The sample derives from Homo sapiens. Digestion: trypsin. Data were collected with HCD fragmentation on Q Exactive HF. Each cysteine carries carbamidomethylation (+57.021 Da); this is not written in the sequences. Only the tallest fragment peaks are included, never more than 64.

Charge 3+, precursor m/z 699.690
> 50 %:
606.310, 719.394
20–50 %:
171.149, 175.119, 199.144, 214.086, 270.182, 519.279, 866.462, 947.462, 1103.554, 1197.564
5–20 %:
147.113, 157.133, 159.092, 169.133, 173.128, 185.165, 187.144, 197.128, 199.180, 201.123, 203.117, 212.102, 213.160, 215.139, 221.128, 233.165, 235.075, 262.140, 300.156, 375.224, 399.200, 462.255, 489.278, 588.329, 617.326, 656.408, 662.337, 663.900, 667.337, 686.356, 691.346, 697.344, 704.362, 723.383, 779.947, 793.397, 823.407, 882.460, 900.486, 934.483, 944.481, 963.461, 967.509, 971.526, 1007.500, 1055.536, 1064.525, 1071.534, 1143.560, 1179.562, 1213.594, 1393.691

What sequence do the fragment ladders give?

From precursor m/z 699.690 and charge 3+, the neutral mass comes to 2096.048 Da.

y ladder (C-terminus first), start = water + proton (19.018):
y1 147.113: +128.095 = K
y2 262.140: +115.027 = D
y3 375.224: +113.084 = L/I
y4 462.255: +87.031 = S
y5 519.279: +57.024 = G
y6 606.310: +87.031 = S
y7 719.394: +113.084 = L/I
y8 866.462: +147.068 = F
y9 967.509: +101.047 = T
y11 1197.564: +230.055 = possibly D + D
y13 1393.691: +196.127 = possibly P + V
Subtracting the last y ion from MH+: 703.36 = an unread stretch

We read the b series from the N-terminus, starting from a proton (1.007):
b2 199.144: +198.137 = possibly V + V
b3 270.182: +71.038 = A
b ion 704.362: +434.180 = an unread stretch
b ion 900.486: +196.124 = possibly P + V

Sequence with mass gaps: <gap 198.137>A<gap 434.180><gap 196.124><gap 230.055>TFLSGSLDK. Each L may be isoleucine.

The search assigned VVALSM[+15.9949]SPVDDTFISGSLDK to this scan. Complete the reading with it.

Gap 198.137 -> VV (198.137)
Gap 434.180 -> LSM[+15.9949]S (434.184)
Gap 196.124 -> PV (196.121)
Gap 230.055 -> DD (230.054)
Whole peptide: calculated 2096.035 Da, measured 2096.048.

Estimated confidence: high
Labelled peaks:
147.113: y1
169.133: int(PV-28)
171.149: a2
173.128: int(LS-28)
197.128: int(PV)
199.144: b2
201.123: int(LS)
235.075: int(SM[+15.9949])
262.140: y2
270.182: b3
375.224: y3
462.255: y4
519.279: y5
606.310: y6
686.356: b7-18
697.344: y13^2+
704.362: b7
719.394: y7
866.462: y8
900.486: b9
967.509: y9
1064.525: y10-18
1179.562: y11-18
1197.564: y11
1393.691: y13